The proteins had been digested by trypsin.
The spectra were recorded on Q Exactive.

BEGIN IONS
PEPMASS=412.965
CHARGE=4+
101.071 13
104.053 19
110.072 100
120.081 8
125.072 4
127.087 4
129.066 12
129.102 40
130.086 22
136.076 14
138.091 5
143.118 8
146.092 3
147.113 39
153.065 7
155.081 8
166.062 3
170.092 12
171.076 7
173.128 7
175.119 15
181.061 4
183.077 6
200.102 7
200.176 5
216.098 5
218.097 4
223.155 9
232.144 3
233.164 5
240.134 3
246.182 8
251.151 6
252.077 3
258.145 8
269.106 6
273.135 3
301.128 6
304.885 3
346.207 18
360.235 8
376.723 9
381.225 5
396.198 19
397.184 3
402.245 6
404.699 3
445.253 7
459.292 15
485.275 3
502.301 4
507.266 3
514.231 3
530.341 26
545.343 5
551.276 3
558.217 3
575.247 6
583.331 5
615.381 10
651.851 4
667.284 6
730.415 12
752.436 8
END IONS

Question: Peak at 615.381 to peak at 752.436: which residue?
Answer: gap=137.055; residue=histidine (H); residue mass=137.059

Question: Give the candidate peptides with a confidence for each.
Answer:
- TNMHLYHHLQQVK, confident, 99%

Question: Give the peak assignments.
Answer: 101.071 Imm-Q, 104.053 Imm-M, 110.072 Imm-H, 129.102 y1-H2O, 130.086 y1-NH3, 136.076 Imm-Y, 147.113 y1, 216.098 b2, 223.155 internal-HL-CO, 246.182 y2, 251.151 internal-HL, 269.106 internal-MH, 273.135 internal-YH-CO, 301.128 internal-YH, 376.723 y6^2, 445.253 y7^2, 485.275 y4-NH3, 502.301 y4, 507.266 internal-HLQQ, 551.276 internal-HLYH, 583.331 y9^2, 615.381 y5, 651.851 y10^2, 752.436 y6

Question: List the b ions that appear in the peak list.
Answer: b2.

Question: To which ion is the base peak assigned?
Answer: The identity of the m/z 110.072 peak is Imm-H: the immonium ion of histidine.

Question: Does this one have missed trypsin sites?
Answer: No site was missed.

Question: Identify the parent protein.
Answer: Probable oxidoreductase YyaE (yyaE, P37519), residues 173 to 185.